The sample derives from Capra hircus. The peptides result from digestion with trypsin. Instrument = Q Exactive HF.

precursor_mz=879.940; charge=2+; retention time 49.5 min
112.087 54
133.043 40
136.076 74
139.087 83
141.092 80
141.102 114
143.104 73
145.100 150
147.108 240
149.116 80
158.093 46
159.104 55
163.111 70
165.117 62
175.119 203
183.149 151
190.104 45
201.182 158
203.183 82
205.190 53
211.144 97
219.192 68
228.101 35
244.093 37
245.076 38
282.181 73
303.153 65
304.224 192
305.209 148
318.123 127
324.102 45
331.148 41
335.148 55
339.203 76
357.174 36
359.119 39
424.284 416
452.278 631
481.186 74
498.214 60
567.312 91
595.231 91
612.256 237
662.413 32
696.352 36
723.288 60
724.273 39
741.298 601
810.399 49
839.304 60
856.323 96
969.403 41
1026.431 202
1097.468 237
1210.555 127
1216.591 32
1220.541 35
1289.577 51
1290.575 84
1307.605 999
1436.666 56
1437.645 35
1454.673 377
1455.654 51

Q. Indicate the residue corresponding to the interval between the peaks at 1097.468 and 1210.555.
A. The gap amounts to 113.087; the matching residue is leucine or isoleucine (L/I) at residue mass 113.084.

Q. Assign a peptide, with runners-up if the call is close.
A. (itraq8)-FPLAGLDENYC(cam)R (99%)

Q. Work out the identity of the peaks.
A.
112.087: imm R-17
133.043: imm C(cam)
136.076: imm Y
158.093: y1-17
175.119: y1
183.149: internal PL-28
211.144: internal PL
244.093: internal EN
245.076: internal DE
282.181: internal PLA
318.123: y2-17
324.102: internal YC(cam)
335.148: y2
339.203: internal PLAG
357.174: internal AGLD
359.119: internal DEN
424.284: a1
452.278: b1
481.186: y3-17
498.214: y3
567.312: internal PLAGLD
595.231: y4-17
612.256: y4
662.413: b3
723.288: y5-18
724.273: y5-17
741.298: y5
839.304: y6-17
856.323: y6
969.403: y7
1026.431: y8
1097.468: y9
1210.555: y10
1290.575: y11-17
1307.605: y11